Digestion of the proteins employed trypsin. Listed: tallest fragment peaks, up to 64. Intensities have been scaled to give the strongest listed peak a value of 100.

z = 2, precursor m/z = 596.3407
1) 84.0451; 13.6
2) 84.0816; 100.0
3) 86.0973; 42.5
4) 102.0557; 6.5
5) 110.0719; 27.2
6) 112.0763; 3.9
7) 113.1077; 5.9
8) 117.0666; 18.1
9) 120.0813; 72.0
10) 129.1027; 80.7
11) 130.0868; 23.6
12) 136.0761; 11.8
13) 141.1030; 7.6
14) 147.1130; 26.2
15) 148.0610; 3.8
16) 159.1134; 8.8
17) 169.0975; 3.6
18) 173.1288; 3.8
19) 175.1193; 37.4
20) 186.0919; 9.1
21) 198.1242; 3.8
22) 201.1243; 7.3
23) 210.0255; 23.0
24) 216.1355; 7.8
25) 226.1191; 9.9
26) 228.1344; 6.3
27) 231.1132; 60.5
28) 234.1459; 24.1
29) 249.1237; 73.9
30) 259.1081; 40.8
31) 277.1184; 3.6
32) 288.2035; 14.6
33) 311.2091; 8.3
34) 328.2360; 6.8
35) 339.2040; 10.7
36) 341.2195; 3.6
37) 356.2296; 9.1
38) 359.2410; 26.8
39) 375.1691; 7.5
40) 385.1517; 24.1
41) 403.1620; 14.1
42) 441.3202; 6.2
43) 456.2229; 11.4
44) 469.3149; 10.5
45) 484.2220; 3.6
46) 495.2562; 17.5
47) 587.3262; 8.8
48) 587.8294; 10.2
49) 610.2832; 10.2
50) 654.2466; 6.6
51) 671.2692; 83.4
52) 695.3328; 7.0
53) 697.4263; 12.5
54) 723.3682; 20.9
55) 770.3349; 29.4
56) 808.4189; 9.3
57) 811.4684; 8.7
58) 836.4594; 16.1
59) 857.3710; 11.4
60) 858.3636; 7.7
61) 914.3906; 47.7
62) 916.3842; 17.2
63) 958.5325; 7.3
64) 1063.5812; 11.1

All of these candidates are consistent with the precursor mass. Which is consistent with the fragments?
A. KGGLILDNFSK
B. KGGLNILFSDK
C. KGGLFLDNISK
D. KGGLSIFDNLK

Result: A, KGGLILDNFSK. Per candidate, the matched b and y ions number 12 for A, 4 for B, 6 for C and 4 for D.

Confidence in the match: 0.99
Peak identities: Imm-K-17 at 84.0816; Imm-L/I at 86.0973; Imm-F at 120.0813; y1-18 at 129.1027; y1-17 at 130.0868; y1 at 147.1130; b2-17 at 169.0975; y2-18 at 216.1355; b3-17 at 226.1191; int. GGL at 228.1344; y2 at 234.1459; a4 at 328.2360; b4-17 at 339.2040; int. GGLI at 341.2195; b4 at 356.2296; a5 at 441.3202; b5 at 469.3149; y4 at 495.2562; p-17^2 at 587.8294; y5 at 610.2832; b7 at 697.4263; y6 at 723.3682; b8 at 811.4684; y7 at 836.4594; b9 at 958.5325; y10 at 1063.5812